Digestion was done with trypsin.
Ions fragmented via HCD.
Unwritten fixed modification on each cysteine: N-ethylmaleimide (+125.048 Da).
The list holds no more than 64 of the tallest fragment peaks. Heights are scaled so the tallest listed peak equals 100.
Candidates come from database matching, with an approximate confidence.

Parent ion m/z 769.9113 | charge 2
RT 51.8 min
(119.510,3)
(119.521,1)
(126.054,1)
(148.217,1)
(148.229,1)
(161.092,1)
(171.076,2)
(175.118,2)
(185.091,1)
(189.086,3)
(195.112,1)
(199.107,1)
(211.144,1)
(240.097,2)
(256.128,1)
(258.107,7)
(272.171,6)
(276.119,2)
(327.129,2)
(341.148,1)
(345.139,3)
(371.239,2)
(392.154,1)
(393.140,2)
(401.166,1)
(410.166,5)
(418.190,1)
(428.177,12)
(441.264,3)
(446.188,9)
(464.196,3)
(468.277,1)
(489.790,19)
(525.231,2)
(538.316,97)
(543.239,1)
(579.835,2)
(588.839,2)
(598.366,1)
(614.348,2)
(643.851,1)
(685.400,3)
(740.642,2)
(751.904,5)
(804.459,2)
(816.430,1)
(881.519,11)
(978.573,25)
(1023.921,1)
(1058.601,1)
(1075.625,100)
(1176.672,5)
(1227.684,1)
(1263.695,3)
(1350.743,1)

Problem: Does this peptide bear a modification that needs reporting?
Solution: No modifications to list.

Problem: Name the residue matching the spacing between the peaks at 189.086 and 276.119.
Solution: Subtraction gives 87.033, which matches the residue mass of serine (S) (87.032).

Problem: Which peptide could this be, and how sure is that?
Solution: TSSSTPPPVSNIVPR (confidence 99%)

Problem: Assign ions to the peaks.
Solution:
* 175.118 = y1
* 272.171 = y2
* 371.239 = y3
* 598.366 = y5
* 685.400 = y6
* 881.519 = y8
* 441.264 = y8²⁺
* 978.573 = y9
* 489.790 = y9²⁺
* 1075.625 = y10
* 538.316 = y10²⁺
* 1176.672 = y11
* 588.839 = y11²⁺
* 1263.695 = y12
* 1350.743 = y13
* 189.086 = b2
* 276.119 = b3
* 464.196 = b5
* 1058.601 = y10-NH3
* 579.835 = y11-H2O²⁺
* 171.076 = b2-H2O
* 258.107 = b3-H2O
* 345.139 = b4-H2O
* 446.188 = b5-H2O
* 543.239 = b6-H2O
* 161.092 = a2
* 195.112 = int. PP
* 199.107 = int. TP